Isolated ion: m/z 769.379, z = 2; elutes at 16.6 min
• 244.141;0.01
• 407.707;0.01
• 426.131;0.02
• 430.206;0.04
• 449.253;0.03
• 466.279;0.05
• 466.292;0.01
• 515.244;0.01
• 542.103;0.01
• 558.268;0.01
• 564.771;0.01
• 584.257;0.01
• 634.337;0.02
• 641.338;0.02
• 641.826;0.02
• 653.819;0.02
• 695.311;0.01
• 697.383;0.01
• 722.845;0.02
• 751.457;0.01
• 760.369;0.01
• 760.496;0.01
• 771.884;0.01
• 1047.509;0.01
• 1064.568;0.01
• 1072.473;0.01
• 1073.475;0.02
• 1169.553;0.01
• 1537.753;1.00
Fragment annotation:
mz,ion
466.279,y4+
244.141,b2+
430.206,b4+
558.268,b5+
695.311,b6+
1072.473,b9+
1169.553,b10+
449.253,y4-NH3+
760.369,precursor-H2O++
1537.753,precursor+
1073.475,b9+ isotope
Peptide call: SRADQHFTEPPPR, highly likely
Monoisotopic mass: 1536.7433 Da
Intensity explained: 82%
Backbone bonds with an ion: 6 of 12
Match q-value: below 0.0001
Observed mass: 1536.743 Da
Order not fixed by the main ion series: S1-R2, A3-D4, F7-E9, P11-R13

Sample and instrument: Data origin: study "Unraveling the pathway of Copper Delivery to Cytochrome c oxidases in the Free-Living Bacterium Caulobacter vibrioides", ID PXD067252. This one is from Caulobacter vibrioides NA1000. Digestion protease: trypsin. These spectra were measured on timsTOF Pro.